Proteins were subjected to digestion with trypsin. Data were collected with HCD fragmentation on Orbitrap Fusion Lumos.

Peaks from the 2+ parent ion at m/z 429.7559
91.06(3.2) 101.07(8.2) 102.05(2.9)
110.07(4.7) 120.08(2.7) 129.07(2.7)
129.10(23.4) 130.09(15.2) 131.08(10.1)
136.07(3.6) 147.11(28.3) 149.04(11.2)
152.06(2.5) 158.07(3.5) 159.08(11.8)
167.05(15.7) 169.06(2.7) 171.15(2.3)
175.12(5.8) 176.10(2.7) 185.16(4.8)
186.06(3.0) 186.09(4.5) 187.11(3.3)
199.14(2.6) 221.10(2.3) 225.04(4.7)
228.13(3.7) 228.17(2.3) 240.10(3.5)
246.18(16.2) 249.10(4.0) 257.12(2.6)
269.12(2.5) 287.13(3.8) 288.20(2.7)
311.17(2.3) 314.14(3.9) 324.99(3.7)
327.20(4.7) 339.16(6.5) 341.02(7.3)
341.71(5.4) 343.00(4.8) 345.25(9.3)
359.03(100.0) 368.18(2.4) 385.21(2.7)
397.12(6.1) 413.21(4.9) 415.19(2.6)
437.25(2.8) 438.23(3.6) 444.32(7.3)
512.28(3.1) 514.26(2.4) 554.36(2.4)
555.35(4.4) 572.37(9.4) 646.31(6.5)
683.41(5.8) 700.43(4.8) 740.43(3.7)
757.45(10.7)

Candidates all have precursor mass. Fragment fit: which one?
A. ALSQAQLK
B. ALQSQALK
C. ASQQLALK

Answer: C

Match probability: 0.95
Peak annotations:
ion	m/z
y1	147.11
y4	444.32
y5	572.37
y6	700.43
b2	159.08
b3	287.13
b4	415.19
y1-18	129.10
y1-17	130.09
y5-17	555.35
y6-17	683.41
b3-18	269.12
a2	131.08
immonium Q	101.07